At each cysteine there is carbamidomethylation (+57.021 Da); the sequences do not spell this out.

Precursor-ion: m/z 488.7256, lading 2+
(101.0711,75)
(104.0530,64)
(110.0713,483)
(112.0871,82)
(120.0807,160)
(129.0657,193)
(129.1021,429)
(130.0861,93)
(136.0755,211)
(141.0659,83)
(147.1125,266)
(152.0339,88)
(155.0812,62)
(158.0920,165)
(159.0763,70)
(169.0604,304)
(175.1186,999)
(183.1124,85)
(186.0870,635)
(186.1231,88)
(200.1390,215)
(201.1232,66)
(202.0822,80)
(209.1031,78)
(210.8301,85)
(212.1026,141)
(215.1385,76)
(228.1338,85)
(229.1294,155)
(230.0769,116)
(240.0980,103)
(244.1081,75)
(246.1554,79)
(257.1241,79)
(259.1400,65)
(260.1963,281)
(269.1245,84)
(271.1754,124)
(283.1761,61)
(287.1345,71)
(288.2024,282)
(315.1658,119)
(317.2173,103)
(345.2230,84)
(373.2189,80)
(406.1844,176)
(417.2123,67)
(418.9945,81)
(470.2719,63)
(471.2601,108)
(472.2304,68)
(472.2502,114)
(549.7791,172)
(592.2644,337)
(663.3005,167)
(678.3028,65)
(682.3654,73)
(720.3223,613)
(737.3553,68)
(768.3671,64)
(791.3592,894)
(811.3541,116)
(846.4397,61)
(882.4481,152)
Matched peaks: 175.1186 (y1) | 246.1554 (y2) | 406.1844 (y3) | 592.2644 (y4) | 663.3005 (y5) | 720.3223 (y6) | 791.3592 (y7) | 186.0870 (b2) | 257.1241 (b3) | 169.0604 (b2-NH3) | 240.0980 (b3-NH3) | 158.0920 (a2) | 229.1294 (a3) | 129.0657 (AG internal) | 101.0711 (immonium Q) | 112.0871 (immonium R-NH3)
Possible identities:
- GQAGAWCAR, 99%
Chemical formula: C40H61N15O12S; Cleavages seen: 7 of 8; Measured neutral mass: 975.437 Da

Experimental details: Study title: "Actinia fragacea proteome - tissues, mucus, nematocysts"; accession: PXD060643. Organism(s): Actinia fragacea. Recorded for this sample: material: nematocysts; extract: SDT buffer protein extract, trypsin digest. Digestion of the proteins employed trypsin. Instrument: Q Exactive HF.